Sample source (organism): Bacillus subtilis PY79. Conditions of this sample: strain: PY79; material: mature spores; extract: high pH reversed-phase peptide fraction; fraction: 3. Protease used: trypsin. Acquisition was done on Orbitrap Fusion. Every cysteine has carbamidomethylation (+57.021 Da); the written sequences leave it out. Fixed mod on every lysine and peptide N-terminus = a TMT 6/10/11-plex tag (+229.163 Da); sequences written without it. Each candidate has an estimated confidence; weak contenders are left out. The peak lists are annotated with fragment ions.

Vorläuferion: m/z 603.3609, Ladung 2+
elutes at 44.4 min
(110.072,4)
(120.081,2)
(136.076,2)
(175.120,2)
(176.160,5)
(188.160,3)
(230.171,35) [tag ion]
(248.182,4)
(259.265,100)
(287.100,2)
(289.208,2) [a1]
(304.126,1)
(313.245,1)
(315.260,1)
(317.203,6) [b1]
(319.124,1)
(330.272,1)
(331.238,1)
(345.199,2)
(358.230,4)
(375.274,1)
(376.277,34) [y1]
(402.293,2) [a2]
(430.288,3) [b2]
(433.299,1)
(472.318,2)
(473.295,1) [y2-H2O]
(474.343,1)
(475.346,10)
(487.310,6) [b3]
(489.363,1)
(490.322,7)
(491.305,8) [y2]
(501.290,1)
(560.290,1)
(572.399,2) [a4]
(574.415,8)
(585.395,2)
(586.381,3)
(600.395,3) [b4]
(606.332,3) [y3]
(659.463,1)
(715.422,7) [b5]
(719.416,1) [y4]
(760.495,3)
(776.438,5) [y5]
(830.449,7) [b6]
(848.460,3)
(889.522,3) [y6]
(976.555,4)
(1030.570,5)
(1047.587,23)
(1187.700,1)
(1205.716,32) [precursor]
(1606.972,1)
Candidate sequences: {"SLGLN[Deamidated]DK": "high"}
PTMs: deamidation on N5; Mass error: +0.3 ppm; Intensity explained: 42%; Backbone bonds with an ion: 6 of 6; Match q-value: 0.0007; Species: Bacillus subtilis; Measured neutral mass: 1204.707 Da